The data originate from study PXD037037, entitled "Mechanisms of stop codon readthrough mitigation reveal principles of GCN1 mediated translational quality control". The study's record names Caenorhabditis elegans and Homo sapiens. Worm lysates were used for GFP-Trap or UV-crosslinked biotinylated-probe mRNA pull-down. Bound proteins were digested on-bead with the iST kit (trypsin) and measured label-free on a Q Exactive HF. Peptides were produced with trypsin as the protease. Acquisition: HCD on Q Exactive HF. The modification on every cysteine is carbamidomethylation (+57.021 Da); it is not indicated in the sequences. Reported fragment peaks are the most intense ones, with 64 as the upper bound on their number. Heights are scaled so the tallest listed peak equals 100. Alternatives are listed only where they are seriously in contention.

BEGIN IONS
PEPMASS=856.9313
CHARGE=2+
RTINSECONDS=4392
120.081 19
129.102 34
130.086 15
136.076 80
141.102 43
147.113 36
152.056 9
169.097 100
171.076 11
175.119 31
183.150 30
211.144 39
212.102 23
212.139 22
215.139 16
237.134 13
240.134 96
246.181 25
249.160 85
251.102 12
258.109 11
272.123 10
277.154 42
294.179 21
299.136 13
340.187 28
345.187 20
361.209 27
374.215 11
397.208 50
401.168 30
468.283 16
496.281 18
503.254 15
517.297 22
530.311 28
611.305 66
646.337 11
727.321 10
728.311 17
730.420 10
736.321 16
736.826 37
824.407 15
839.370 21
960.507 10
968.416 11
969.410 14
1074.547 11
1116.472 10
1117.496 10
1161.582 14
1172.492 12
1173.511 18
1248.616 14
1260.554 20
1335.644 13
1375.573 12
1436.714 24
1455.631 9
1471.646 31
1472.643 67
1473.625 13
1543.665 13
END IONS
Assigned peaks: 147.113 [y1] | 294.179 [y2] | 530.311 [y4] | 730.420 [y6] | 960.507 [y8] | 1074.547 [y9] | 1161.582 [y10] | 1248.616 [y11] | 1335.644 [y12] | 277.154 [b2] | 129.102 [y1-H2O] | 130.086 [y1-NH3] | 249.160 [a2] | 120.081 [imm(F)] | 136.076 [imm(Y)]
First choice: YLTSSSNTETVHVFK
Estimated confidence: high
Lower-ranked matches: -
Chemical formula: C76H117N19O26 | Calculated mass: 1711.8417 Da | Cleavages seen: 10 of 14 | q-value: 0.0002 | Protein: Autophagy-related protein 18 (atg-18, O16466) | Location: 248-262 | Measured neutral mass: 1711.848 Da | Order taken from the database: Y1-L2, T8-E9, T10-V11, H12-V13